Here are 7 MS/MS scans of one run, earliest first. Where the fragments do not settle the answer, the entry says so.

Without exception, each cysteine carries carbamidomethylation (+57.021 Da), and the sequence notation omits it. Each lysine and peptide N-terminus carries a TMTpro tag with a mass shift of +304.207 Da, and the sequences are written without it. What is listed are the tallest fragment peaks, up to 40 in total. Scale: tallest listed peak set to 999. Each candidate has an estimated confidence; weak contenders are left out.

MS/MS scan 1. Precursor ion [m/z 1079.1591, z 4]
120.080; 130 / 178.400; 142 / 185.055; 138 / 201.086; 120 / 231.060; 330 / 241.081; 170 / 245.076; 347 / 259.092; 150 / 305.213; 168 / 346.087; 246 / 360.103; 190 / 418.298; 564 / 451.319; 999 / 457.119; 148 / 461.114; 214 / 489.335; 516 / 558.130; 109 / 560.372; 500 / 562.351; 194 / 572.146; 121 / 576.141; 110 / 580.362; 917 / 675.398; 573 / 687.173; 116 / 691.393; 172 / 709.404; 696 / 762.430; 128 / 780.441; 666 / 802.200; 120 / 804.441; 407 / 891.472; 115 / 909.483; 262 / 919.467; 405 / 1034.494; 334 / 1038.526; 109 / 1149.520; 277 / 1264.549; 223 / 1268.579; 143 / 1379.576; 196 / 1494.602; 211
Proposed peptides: not identified

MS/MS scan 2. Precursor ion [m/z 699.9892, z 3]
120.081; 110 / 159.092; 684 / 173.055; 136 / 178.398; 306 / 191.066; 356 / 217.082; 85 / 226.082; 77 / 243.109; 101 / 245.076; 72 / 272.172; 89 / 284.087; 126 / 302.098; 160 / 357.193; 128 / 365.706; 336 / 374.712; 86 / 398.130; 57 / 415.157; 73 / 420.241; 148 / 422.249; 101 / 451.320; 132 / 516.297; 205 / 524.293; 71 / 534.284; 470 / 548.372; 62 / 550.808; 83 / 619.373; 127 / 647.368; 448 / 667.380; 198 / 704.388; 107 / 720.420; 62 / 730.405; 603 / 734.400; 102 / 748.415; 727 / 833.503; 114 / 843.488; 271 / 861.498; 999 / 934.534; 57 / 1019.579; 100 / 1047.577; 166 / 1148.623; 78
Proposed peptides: {"DNLTLWTSENQGDEGD": 0.99}
Bonds covered: 8 of 15
What each peak is: b5 = 861.498, b4 = 748.415, immonium W = 159.092, b4-H2O = 730.405, b2 = 534.284, b3 = 647.368, y2 = 191.066, b5-H2O = 843.488, b6 = 1047.577, y3-H2O = 302.098, b1 = 420.241, y2-H2O = 173.055, a3 = 619.373, a5 = 833.503, internal NQ = 243.109, a6 = 1019.579, internal SE = 217.082, b7 = 1148.623, internal NQGD = 415.157, internal DE = 245.076, a4 = 720.420

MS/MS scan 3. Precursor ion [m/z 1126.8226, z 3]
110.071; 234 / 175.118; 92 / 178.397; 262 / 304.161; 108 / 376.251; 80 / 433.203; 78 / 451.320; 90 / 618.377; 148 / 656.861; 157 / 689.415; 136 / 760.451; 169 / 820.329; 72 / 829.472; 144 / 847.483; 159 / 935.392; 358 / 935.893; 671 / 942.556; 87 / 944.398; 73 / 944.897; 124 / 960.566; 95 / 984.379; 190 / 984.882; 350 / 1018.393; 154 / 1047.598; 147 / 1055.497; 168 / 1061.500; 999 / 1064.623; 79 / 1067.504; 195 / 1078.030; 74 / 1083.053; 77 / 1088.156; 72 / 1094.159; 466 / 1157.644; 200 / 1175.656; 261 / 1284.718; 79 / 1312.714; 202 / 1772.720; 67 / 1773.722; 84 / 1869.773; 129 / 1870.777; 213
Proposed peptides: {"ALEAASLSQHPPS(ph)LCISDS(ph)EEEEEER isolated at M+1": 0.50, "ALEAASLSQHPPSLCIS(ph)DS(ph)EEEEEER isolated at M+1": 0.45}
The site of the modification is ambiguous.
What each peak is (top candidate): y16-H3PO4^2 isotope = 984.882, b9 = 1175.656, immonium H = 110.071, b10 = 1312.714, b9-H2O = 1157.644, y16-H3PO4^2 = 984.379, b5 = 760.451, b6 = 847.483, b10^2 = 656.861, y8-H3PO4 = 1018.393, b3 = 618.377, b8 = 1047.598, b6-H2O = 829.472, b4 = 689.415, y2 = 304.161, b7 = 960.566, y1 = 175.118, b7-H2O = 942.556, b1 = 376.251, a10 = 1284.718, y3 = 433.203, y6 = 820.329

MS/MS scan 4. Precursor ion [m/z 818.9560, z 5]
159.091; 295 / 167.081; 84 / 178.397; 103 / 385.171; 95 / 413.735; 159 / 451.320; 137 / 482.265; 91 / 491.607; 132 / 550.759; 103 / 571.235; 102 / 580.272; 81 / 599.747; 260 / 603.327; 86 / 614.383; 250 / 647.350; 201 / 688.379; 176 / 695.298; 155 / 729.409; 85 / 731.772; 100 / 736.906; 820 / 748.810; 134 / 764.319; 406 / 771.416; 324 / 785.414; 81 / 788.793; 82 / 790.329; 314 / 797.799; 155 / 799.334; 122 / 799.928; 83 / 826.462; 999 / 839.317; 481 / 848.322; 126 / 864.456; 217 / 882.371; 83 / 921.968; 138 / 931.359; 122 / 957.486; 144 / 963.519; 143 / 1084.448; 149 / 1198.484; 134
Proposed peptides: {"CDDS(ph)PRT(ph)PSNTPSAEADWS(ph)PGLELHPDYK": 0.98}
Bonds covered: 12 of 28
What each peak is: y4 = 826.462, y10^2 = 736.906, b11-H2O^2 = 839.317, b4-H3PO4 = 764.319, y11-H3PO4^2 = 771.416, immonium W = 159.091, b7-H3PO4^2 = 599.747, y2 = 614.383, y12-H3PO4^2 = 864.456, internal PGLELH = 647.350, y9^2 = 688.379, y4^2 = 413.735, b3 = 695.298, b10^2 = 797.799, b17-H3PO4^2 = 1084.448, y14-H3PO4^2 = 957.486, y5 = 963.519, y13-H3PO4^2 = 921.968, y1 = 451.320, b10-H3PO4^2 = 748.810, b7-H3PO4 = 1198.484, y10^3 = 491.607, b11^2 = 848.322, b13-H2O^2 = 931.359, b11-H3PO4^2 = 799.334, internal PSAEAD = 571.235, b9-H2O^2 = 731.772, internal PSAE = 385.171, y5^2 = 482.265, y7^2 = 603.327, y3 = 729.409, b10-H2O^2 = 788.793, b2 = 580.272

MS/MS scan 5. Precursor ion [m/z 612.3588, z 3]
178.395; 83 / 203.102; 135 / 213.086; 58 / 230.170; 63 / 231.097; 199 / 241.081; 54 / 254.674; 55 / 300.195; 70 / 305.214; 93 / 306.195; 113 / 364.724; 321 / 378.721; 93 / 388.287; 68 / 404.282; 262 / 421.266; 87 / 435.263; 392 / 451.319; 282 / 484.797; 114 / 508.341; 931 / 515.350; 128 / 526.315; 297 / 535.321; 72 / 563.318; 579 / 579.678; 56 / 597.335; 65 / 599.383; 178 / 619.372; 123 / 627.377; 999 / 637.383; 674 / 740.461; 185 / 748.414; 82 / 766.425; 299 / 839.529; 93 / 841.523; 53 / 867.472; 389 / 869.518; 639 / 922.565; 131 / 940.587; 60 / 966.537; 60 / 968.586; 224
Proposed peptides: {"VWS(-h2o)PLVTEEGK": 0.85}
Bonds covered: 7 of 10
What each peak is: y2 = 508.341, y3 = 637.383, b5 = 869.518, y5 = 867.472, y4 = 766.425, y1 = 451.319, b1 = 404.282, b6 = 968.586, internal TE = 231.097, internal TE-CO = 203.102, y3-H2O = 619.372, cleaved tag = 305.214, y4-H2O = 748.414, a6 = 940.587, y6 = 966.537, internal TE-H2O = 213.086, y2^2 = 254.674, a5 = 841.523

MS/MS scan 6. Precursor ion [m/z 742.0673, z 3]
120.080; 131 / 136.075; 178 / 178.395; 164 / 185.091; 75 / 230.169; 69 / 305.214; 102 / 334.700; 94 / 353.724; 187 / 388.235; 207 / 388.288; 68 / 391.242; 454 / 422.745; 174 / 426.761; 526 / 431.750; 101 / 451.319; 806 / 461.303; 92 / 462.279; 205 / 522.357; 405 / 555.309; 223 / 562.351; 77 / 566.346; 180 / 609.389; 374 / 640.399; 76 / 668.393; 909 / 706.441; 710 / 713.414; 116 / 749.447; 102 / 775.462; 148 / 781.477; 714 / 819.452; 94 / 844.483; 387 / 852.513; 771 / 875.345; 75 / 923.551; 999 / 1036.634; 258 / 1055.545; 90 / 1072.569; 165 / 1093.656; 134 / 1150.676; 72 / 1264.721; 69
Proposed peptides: {"SYLLAALGGNSS(ph)PSAK": 0.98}
Bonds covered: 13 of 15
What each peak is: b6 = 923.551, b3 = 668.393, y1 = 451.319, b5 = 852.513, b4 = 781.477, y4 = 706.441, y2 = 522.357, y3 = 609.389, b7 = 1036.634, b2 = 555.309, y5-H3PO4^2 = 388.235, y4^2 = 353.724, immonium Y = 136.075, y5-H3PO4 = 775.462, b8 = 1093.656, cleaved tag = 305.214, y6-H3PO4^2 = 431.750, a3 = 640.399, internal PS = 185.091, b9 = 1150.676, b10 = 1264.721

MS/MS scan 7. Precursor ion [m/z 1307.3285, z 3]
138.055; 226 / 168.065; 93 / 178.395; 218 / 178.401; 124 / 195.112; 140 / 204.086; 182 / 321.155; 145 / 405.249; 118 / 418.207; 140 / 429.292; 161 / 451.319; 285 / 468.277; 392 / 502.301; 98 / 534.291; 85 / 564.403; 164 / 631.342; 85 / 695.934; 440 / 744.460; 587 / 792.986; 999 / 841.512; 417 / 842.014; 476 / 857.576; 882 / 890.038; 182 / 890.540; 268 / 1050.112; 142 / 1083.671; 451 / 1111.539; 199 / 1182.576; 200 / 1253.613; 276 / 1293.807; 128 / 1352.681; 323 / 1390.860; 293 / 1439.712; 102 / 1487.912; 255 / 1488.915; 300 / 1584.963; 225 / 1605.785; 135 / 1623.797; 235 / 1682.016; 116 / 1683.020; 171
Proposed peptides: {"YPLCSADAAVSTT(ph)PPGS(ph)PPPPPPLPEPPVLK isolated at M+2": 0.75, "YPLCSADAAVST(ph)TPPGS(ph)PPPPPPLPEPPVLK isolated at M+2": 0.20}
The site of the modification is ambiguous.
What each peak is (top candidate): y12^2 = 792.986, y5 = 857.576, y11^2 = 744.460, y13^2 isotope = 842.014, y7 = 1083.671, y10^2 = 695.934, y13^2 = 841.512, b1 = 468.277, b10 = 1352.681, y11 isotope = 1488.915, y10 = 1390.860, y1 = 451.319, b9 = 1253.613, y14^2 isotope = 890.540, y11 = 1487.912, b13-H3PO4 = 1623.797, y12 = 1584.963, b8 = 1182.576, b7 = 1111.539, y14^2 = 890.038, y13 isotope = 1683.020, y2 = 564.403, y5^2 = 429.292, y18-H3PO4^2 = 1050.112, internal PP = 195.112, y9 = 1293.807, internal PPPL = 405.249, y13 = 1682.016, b11 = 1439.712, internal PPPPL = 502.301, internal PPLPE = 534.291, internal PPPLPE = 631.342

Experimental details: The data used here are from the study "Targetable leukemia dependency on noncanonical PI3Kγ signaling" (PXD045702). Sample species: Homo sapiens. The study examines the dependency of acute leukemia cells on noncanonical PI3Kγ signaling, including PAK1 as a substrate, and the effects of the PI3Kγ inhibitor eganelisib. These runs are two injections of one TMTpro-18plex multiplexed phosphopeptide-enriched sample, so the conditions are mixed within each run. Sample details: extract: phosphopeptide enrichment (Fe-NTA). Digestion was done with trypsin. MS2 spectra: HCD, acquired on Orbitrap Fusion Lumos.